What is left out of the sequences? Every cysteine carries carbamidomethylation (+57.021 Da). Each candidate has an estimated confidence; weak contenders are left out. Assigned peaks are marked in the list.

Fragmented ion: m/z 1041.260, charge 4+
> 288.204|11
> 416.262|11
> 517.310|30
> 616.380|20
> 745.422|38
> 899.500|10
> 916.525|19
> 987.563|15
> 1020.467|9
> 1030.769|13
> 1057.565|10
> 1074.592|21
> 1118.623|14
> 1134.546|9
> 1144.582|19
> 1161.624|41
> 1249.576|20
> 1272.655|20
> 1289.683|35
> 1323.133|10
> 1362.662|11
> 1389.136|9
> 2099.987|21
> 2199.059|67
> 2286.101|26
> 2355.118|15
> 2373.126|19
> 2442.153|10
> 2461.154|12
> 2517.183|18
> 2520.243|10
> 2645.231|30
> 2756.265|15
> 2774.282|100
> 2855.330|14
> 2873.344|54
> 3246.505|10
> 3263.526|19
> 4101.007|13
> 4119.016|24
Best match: no reliable match
Neutral mass: 4161.011 Da

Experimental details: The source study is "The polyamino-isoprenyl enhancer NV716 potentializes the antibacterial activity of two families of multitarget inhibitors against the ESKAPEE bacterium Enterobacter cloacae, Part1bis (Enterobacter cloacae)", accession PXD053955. This one is from Enterobacter cloacae. Recorded for this sample: strain: ATCC 23355; material: cell lysate; extract: streptavidin enrichment of click-labelled proteins. For digestion, trypsin was used. Spectra from Q Exactive Plus. Fragments with a clear isotope pattern were recalculated as singly charged ions.